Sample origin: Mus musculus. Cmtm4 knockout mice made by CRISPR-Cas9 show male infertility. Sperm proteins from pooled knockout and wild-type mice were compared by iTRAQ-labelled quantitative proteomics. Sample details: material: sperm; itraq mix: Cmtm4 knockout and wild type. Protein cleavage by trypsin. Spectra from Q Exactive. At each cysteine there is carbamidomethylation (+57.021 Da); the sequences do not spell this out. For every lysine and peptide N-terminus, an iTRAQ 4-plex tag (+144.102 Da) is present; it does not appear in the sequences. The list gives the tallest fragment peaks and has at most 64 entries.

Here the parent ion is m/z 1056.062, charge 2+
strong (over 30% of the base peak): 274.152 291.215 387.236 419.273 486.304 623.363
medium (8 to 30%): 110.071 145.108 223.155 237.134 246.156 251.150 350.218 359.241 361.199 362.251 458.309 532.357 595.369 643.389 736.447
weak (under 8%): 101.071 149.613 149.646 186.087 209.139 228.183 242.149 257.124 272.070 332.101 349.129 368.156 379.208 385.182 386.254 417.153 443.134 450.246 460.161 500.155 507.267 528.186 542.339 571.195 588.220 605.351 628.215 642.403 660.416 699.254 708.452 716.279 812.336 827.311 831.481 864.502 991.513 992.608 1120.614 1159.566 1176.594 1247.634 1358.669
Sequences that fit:
1. EIVHIQAGQCGNQIGAK | tentative
2. EIVHLQAGQCGNQIGAK | tentative
The sequence fits with Ile and with Leu.
Precursor neutral mass: 2110.109 Da
Ions assigned, assuming the first: 486.30: b3, 387.24: b2, 274.15: b1, 419.27: y3, 623.36: b4, 291.22: y1, 595.37: a4, 532.36: y4, 458.31: a3, 362.25: y2, 110.07: Imm-H, 223.16: internal-HI-CO, 359.24: a2, 246.16: a1, 736.45: b5, 350.22: internal-IVH, 643.39: y5-NH3, 145.11: cleaved tag, 251.15: internal-HI, 237.13: internal-VH, 864.50: b6, 831.48: y7, 1176.59: y10, 460.16: internal-QCGN, 660.42: y5, 1247.63: y11, 991.51: y8, 332.10: internal-CGN, 1358.67: y12-NH3, 379.21: internal-HIQ, 708.45: a5, 385.18: internal-QAGQ, 257.12: internal-QAG, 605.35: b4-H2O, 450.25: internal-HIQA, 186.09: internal-GQ, 417.15: internal-AGQC, 1159.57: y10-NH3, 1120.61: b9, 209.14: internal-VH-CO, 242.15: internal-IQ, 101.07: Imm-Q